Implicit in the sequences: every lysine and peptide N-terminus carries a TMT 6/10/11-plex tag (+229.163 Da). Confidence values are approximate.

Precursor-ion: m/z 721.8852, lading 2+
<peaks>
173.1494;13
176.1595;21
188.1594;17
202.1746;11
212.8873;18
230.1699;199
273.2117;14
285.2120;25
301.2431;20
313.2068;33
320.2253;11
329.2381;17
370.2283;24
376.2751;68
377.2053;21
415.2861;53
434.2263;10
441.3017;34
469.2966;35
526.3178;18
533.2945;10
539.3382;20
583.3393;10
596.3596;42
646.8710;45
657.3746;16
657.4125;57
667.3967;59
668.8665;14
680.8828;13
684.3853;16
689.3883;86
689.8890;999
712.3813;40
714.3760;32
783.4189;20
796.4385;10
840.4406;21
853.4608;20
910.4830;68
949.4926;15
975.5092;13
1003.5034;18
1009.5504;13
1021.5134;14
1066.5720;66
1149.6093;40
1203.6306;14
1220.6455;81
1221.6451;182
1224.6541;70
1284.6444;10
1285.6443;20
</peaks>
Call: M[Oxidation]GVGGEAGYK
How sure: 90%
Elemental formula: C57[13C]8H105N13[15N]2O19S | Calculated monoisotopic mass: 1441.7641 Da | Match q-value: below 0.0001 | Protein match: Immunoglobulin-like and fibronectin type III domain-containing protein 1 (A0A3Q2HDI2) | Organism: Equus caballus | Order taken from the database: none
Interpreted peaks: cleaved tag (230.17); b2-CH4SO+ (370.23); y1+ (376.28); b1+ (377.21); b2+ (434.23); b3-CH4SO+ (469.30); b4-CH4SO+ (526.32); b3+ (533.29); y2+ (539.34); b5-CH4SO+ (583.34); y3+ (596.36); y4+ (667.40); p-CH4SO++ (689.89); b6-CH4SO+ (712.38); b7-CH4SO+ (783.42); y5+ (796.44); b8-CH4SO+ (840.44); y6+ (853.46); y7+ (910.48); b9-CH4SO+ (1003.50); y8+ (1009.55); y9+ (1066.57)

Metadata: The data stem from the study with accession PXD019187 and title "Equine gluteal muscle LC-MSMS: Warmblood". Organism of origin: Equus caballus. Sample conditions: strain: Warmblood; material: gluteus medius muscle; mixed groups: myofibrillar myopathy and control horses in one TMT10 set; extract: RIPA buffer protein extract, tryptic peptides. The protein sample was treated with trypsin for digestion. Spectra were acquired on Q Exactive HF.